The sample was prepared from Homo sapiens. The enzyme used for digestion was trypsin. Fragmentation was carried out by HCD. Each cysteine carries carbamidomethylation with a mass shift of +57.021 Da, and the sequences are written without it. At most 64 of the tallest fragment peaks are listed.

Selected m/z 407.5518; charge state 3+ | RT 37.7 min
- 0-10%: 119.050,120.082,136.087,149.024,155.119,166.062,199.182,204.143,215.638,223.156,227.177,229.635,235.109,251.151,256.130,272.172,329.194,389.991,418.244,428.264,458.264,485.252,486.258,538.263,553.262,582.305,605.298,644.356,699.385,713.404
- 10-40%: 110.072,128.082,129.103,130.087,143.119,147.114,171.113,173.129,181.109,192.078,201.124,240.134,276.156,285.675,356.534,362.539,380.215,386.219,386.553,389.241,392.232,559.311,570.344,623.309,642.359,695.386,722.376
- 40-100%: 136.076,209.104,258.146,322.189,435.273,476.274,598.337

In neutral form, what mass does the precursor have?
Applying (m/z − 1.00728) × 3 yields 1219.634 Da.

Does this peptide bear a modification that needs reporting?
Yep: oxidation on M6.

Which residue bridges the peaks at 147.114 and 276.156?
The gap equals 129.042 and corresponds to glutamate (E), which has a residue mass of 129.043.

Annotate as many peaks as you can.
147.114 -> y1, 276.156 -> y2, 389.241 -> y3, 476.274 -> y4, 623.309 -> y5, 209.104 -> b2, 322.189 -> b3, 435.273 -> b4, 598.337 -> b5, 129.103 -> y1-H2O, 130.087 -> y1-NH3, 258.146 -> y2-H2O, 458.264 -> y4-H2O, 229.635 -> y4-H2O++, 559.311 -> y5-CH4SO, 605.298 -> y5-H2O, 722.376 -> y6-CH4SO, 181.109 -> a2, 570.344 -> a5, 386.219 -> prec-CH4SO+++, 173.129 -> internal SL-CO, 199.182 -> internal IL-CO, 201.124 -> internal SL, 223.156 -> internal HI-CO, 227.177 -> internal IL, 251.151 -> internal HI, 110.072 -> imm. H, 136.076 -> imm. Y

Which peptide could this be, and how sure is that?
AHILYM[Oxidation]SLEK
Match confidence: near certain

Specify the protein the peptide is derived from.
SERTA domain-containing protein 4 (SERTAD4, Q9NUC0), residues 106 to 115.

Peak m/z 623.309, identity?
m/z: 623.309 | Ion: y5 | Description: the last 5 residues (MSLEK), charge 1+

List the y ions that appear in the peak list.
y1, y2, y3, y4 and y5.

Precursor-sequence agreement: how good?
The calculated value is m/z 407.5496, and the resulting error is +5.3 ppm.